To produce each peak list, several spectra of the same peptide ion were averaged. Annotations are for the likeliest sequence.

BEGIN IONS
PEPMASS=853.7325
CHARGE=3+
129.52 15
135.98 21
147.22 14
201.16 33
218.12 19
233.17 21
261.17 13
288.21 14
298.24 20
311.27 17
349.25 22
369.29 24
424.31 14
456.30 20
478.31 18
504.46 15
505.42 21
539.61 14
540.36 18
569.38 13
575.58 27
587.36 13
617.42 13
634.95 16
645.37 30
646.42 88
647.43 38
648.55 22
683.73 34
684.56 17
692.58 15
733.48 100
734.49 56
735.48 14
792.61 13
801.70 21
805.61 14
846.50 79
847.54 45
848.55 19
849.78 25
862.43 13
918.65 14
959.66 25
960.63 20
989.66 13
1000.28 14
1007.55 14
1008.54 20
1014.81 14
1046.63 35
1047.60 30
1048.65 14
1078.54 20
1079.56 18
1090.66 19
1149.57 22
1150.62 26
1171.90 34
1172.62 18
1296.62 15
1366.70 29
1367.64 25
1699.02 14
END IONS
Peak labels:
y1: 147.22
y3: 349.25
y6: 646.42
y7: 733.48
y8: 846.50
y9: 959.66
y10: 1046.63
y17 2+: 849.78
y22 2+: 1171.90
b2: 218.12
b7: 862.43
b13: 1366.70
b13 2+: 683.73
y2-NH3: 261.17
y4 or b4: 478.31
y6 isotope: 647.43
y7 isotope: 734.49
y8 isotope: 847.54
b13 isotope: 1367.64
Likeliest peptide: GC[Carbamidomethyl]PYC[Carbamidomethyl]SHPPPAAAFSLLSPAEAMK
Reliability: high, 99%
Molecular formula: C113H171N29O33S3
Calculated monoisotopic mass: 2558.1756 Da
Explained intensity: 46%
Backbone bonds with an ion: 10 of 23
Residues whose order the peaks leave open: G1-C2, P3-H7, P8-A13, P19-E21, A22-M23

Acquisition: Sample origin: Zea mays. Fragment ions were generated by HCD. Fragment m/z values are accurate only to about 0.5.